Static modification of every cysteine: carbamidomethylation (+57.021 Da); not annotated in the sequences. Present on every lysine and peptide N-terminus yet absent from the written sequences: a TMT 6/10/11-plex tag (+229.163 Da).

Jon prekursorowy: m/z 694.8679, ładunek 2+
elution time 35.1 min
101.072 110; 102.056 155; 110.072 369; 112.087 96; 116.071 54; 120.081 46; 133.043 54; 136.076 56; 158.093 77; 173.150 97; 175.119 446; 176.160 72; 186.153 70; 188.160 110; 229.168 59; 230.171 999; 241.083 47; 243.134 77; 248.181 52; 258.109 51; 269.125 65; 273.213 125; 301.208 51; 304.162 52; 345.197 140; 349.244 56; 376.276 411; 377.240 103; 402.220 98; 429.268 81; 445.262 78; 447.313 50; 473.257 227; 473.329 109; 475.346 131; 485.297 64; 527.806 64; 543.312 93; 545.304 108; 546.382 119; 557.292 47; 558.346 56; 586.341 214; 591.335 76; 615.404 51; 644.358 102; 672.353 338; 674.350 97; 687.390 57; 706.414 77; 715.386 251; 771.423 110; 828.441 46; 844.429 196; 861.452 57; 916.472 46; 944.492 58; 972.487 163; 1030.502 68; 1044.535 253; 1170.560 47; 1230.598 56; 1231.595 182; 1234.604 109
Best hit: DGALEEQIER (0.99)
Matched intensity: 49% | Cleavages seen: 9 of 9 | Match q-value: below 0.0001 | From protein: Nuclear cap-binding protein subunit 1 (Ncbp1, Q3UYV9) | Species: Mus musculus | Observed mass: 1387.721 Da
Peak annotations: 230.17 [tag ion] | 175.12 [y1] | 1044.54 [y9] | 715.39 [b5] | 473.26 [b3] | 586.34 [b4] | 844.43 [b6] | 972.49 [b7] | 102.06 [imm(E)] | 345.20 [b1] | 101.07 [imm(Q)] | 545.30 [y4] | 402.22 [b2] | 674.35 [y5] | 112.09 [imm(R-NH3)] | 445.26 [a3] | 158.09 [y1-NH3] | 944.49 [a7] | 687.39 [a5] | 558.35 [a4] | 304.16 [y2] | 916.47 [y7]

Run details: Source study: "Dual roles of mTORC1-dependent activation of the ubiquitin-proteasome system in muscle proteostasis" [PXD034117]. The sample comes from Mus musculus. Experimental condition: material: skeletal muscle. Digested with trypsin. These spectra were measured on Q Exactive HF.